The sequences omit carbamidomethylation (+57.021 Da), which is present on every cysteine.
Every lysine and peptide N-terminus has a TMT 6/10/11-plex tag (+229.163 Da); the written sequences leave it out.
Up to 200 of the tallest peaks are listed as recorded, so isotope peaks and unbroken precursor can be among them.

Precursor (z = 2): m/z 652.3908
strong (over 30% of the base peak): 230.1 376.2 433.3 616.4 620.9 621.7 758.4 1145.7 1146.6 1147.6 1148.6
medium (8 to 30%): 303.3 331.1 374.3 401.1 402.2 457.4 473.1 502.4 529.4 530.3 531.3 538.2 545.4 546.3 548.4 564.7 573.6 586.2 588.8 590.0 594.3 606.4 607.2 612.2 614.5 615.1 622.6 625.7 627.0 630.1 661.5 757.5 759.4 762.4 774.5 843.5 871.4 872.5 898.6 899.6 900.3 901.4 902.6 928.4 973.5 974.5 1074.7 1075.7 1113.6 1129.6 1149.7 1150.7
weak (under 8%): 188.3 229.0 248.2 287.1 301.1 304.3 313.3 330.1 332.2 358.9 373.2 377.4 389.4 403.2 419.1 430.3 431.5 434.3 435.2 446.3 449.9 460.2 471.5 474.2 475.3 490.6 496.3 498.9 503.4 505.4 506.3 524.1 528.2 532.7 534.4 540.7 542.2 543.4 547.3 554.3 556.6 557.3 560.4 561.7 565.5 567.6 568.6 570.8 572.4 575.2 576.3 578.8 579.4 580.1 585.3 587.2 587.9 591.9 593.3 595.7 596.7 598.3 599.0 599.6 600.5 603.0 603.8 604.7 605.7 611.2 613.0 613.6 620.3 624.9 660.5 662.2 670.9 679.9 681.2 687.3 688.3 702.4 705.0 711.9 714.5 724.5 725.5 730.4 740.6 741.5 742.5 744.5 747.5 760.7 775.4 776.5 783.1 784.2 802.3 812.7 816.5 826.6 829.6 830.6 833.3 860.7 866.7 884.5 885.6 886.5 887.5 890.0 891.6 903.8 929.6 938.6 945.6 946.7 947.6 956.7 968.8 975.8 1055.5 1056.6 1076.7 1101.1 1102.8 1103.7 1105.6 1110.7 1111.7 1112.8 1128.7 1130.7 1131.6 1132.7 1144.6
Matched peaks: y1+ +K = 376.2, y2+ +G = 433.3, y3+ +L = 546.3, y5+ +NN = 774.5, y6+ +Q = 902.6, y7+ +A = 973.5, b1+ +T = 331.1, b2+ +A = 402.2, b3+ +Q = 530.3, b5+ +NN = 758.4, b6+ +L = 871.4, b7+ +G = 928.4, a1+ = 303.3, a3+ = 502.4, a6+ = 843.5, y1+ isotope = 377.4, b2+ isotope = 403.2, y2+ isotope = 434.3, y3+ isotope = 547.3, b5+ isotope = 759.4, y5+ isotope = 775.4, b6+ isotope = 872.5, y6+ isotope = 903.8, b7+ isotope = 929.6, y7+ isotope = 974.5
Candidate: TAQNNLGK
Match confidence: 0.99
Mods: only the fixed ones
Theoretical neutral mass: 1302.7661 Da
Error: +0.7 ppm
Intensity explained: 22%
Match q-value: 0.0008

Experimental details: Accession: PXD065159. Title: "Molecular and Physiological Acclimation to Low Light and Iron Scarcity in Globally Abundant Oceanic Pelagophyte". Origin (species): Pelagomonas calceolata. Cell pellets lysed, proteins reduced, alkylated, trypsin digested, C18 desalted, TMT10plex labelled with pooled reference channels, five sets fractionated by high-pH C18 and analysed on an LTQ Orbitrap Velos. Experimental condition: strain: CCMP1756; material: cells; medium: Aquil synthetic seawater; mixed conditions: iron replete, deplete and resupply at high and low light, day and night, plus pooled reference; fraction: 9. enzyme=trypsin. Spectra from LTQ Orbitrap Velos, fragmentation method CID. The fragment scans are low resolution (about ±0.5 m/z).